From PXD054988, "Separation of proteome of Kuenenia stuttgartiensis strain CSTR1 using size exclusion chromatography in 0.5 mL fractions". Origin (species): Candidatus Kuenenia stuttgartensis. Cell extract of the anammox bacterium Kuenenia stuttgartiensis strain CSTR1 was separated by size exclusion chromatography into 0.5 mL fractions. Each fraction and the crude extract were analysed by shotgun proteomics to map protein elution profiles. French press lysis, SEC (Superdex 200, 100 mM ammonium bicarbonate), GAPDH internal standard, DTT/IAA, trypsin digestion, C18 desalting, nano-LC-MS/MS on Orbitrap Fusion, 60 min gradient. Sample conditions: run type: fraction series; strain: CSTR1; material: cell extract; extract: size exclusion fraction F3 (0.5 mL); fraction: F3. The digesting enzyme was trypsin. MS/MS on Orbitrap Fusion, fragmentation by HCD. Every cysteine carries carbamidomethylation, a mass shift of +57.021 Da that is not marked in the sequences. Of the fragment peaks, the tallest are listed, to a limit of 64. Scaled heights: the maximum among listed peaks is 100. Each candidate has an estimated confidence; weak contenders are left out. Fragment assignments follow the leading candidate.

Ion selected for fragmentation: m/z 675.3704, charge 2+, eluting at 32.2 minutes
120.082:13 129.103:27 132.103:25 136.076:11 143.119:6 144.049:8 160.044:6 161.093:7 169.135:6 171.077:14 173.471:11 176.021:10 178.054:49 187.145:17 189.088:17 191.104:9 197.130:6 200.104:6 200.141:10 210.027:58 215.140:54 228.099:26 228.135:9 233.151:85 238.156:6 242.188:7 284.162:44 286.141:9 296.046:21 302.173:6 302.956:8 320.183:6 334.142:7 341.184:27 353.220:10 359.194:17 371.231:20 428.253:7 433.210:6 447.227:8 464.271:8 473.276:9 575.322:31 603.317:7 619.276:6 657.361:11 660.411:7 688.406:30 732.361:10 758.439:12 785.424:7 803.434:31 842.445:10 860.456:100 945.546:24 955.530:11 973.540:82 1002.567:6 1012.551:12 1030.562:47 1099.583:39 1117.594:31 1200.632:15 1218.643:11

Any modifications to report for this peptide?
No, nothing to report.

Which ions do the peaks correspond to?
y1+ +I (132.103) | y2+ +T (233.151) | y3+ +S (320.183) | b2+ +KL (242.188) | b3+ +E (371.231) | b4+ +G (428.253) | b5+ +F (575.322) | b6+ +L (688.406) | b7+ +D (803.434) | b8+ +G (860.456) | b9+ +I (973.540) | b10+ +G (1030.562) | b11+ +S (1117.594) | b12+ +T (1218.643) | y2-H2O+ (215.140) | y3-H2O+ (302.173) | y4-H2O+ (359.194) | b3-H2O+ (353.220) | b7-H2O+ (785.424) | b8-H2O+ (842.445) | b9-H2O+ (955.530) | b10-H2O+ (1012.551) | b11-H2O+ (1099.583) | b12-H2O+ (1200.632) | a6+ (660.411) | a9+ (945.546) | a10+ (1002.567) | ST-CO internal (161.093) | ST-H2O internal (171.077) | ST internal (189.088) | GIG internal (228.135) | LDG internal (286.141) | EGF internal (334.142) | GFLD internal (433.210) | LEGF internal (447.227) | F immonium (120.082)

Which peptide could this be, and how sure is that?
1. KLEGFLDGIGSTI: 99%